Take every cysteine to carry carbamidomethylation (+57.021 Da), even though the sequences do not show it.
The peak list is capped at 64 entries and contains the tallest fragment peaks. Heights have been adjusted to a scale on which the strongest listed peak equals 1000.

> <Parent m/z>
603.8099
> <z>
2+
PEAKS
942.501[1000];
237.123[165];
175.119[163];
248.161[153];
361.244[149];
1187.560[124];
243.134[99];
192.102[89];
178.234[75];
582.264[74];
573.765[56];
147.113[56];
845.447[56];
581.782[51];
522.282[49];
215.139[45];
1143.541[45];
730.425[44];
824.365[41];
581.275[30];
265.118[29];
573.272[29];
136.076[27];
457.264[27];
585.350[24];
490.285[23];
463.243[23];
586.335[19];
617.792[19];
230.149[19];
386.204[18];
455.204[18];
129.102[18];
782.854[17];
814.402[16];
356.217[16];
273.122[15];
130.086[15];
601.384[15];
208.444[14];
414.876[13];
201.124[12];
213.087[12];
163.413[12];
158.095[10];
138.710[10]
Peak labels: [(129.102, "y_1-H2O"), (130.086, "y_1-NH3"), (136.076, "imm Y"), (147.113, "y_1"), (213.087, "internal-PD"), (237.123, "a_2"), (265.118, "b_2"), (463.243, "y_8-NH3²⁺"), (522.282, "y_9²⁺"), (601.384, "y_5"), (730.425, "y_6"), (845.447, "y_7"), (942.501, "y_8")]
Top hit: YTPDEARNLK, probability 0.99
Elemental formula: C52H83N15O18
Calculated monoisotopic mass: 1205.6041 Da
Intensity explained: 50%
Bond coverage: 6 of 9
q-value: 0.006
Residues whose order the peaks leave open: A6-L9

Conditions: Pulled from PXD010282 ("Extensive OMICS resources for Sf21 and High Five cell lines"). The study covers Spodoptera frugiperda and Trichoplusia ni. Proteolytic enzyme: trypsin. These are deconvoluted peaks, so an ion of higher charge, the precursor included, can appear at its 1+ m/z.